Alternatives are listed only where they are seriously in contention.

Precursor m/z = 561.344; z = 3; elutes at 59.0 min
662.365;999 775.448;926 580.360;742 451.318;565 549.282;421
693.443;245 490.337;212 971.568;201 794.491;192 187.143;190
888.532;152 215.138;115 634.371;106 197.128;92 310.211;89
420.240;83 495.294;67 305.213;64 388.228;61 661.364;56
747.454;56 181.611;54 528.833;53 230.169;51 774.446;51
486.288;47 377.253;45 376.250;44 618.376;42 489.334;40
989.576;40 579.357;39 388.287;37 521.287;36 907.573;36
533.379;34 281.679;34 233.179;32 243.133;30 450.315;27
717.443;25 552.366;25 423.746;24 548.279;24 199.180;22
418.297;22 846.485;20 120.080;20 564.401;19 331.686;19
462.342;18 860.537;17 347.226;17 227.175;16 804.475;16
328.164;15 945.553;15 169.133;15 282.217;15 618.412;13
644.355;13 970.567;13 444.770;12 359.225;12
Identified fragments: y1 +K[TMTpro] at 451.32; y2 +E at 580.36; y3 +L at 693.44; y3++ at 347.23; y4 +T at 794.49; y5 +L at 907.57; b1 +[TMTpro]-D at 420.24; b2 +E at 549.28; b3 +I at 662.37; b4 +L at 775.45; b5 +L at 888.53; b6 +T at 989.58; y2-H2O++ at 281.68; b3-H2O at 644.36; b6-H2O at 971.57; a2 at 521.29; a3 at 634.37; a4 at 747.45; a5 at 860.54; LT-CO internal at 187.14; LT-H2O internal at 197.13; IL-CO internal at 199.18; LT internal at 215.14; IL internal at 227.18; EI internal at 243.13; intact tag at 305.21
Candidate sequences:
1. [TMTpro]-DEILLTLEK[TMTpro] (0.99)
Modified residues: a TMTpro tag on the N-terminus and a TMTpro tag on K9; Chemical formula: C64[13C]14H134N12[15N]4O23; Intensity explained: 79%; Bond coverage: 8 of 8; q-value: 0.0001; Protein: Mitochondrial-processing peptidase subunit alpha (PMPCA, Q10713); Location: 127-135; Organism: Homo sapiens; Order taken from the database: none

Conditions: The sample derives from Homo sapiens. The sample: material: Merkel cell carcinoma cells. Peptides were generated by digestion with trypsin. The mass spectrometer used was Orbitrap Eclipse, with HCD as the fragmentation method.